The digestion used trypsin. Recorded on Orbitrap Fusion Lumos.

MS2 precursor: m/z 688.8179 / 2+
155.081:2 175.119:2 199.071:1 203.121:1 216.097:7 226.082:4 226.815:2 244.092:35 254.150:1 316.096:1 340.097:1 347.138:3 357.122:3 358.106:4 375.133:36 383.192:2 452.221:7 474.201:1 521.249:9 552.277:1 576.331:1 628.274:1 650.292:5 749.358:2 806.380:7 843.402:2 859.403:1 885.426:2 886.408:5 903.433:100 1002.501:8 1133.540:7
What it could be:
1. NEMVPGVEGGMTR (0.99)
Modifications: none; Chemical formula: C55H93N17O20S2; Theoretical neutral mass: 1375.6224 Da; Residues whose order the peaks leave open: N1-E2, G9-T12
Fragment ions: 903.433 -> y9, 375.133 -> b3, 244.092 -> b2, 521.249 -> y5, 1002.501 -> y10, 216.097 -> a2, 452.221 -> y9²⁺, 806.380 -> y8, 1133.540 -> y11, 886.408 -> y9-NH3, 650.292 -> y6, 358.106 -> b3-NH3, 226.082 -> b2-H2O, 347.138 -> a3, 357.122 -> b3-H2O, 383.192 -> internal PGVE, 885.426 -> y9-H2O, 749.358 -> y7, 175.119 -> y1, 155.081 -> internal PG, 254.150 -> internal VPG, 628.274 -> b6, 474.201 -> b4